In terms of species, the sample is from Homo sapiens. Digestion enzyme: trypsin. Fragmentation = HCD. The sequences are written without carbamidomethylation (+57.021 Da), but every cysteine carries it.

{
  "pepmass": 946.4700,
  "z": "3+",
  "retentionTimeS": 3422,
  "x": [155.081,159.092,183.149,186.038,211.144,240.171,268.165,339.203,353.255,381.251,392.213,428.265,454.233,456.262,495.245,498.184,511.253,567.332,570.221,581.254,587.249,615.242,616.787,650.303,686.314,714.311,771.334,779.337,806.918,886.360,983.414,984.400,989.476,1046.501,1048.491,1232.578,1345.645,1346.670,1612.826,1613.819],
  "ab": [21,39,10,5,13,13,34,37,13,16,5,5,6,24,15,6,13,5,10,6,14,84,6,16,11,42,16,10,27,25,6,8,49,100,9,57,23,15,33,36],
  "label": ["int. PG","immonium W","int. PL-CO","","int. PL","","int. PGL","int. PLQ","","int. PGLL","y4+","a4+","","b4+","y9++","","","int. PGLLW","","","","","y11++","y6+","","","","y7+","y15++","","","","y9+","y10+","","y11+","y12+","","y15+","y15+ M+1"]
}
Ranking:
  LGVWCVGDPLQPGLLWGPLEEESASK	90%
Elemental formula: C129H197N31O39S; Calculated mass: 2836.4106 Da; Mass error: -7.9 ppm; Source protein: Zinc finger protein 408 (ZNF408, Q9H9D4); Protein positions: 73-98; Species: Homo sapiens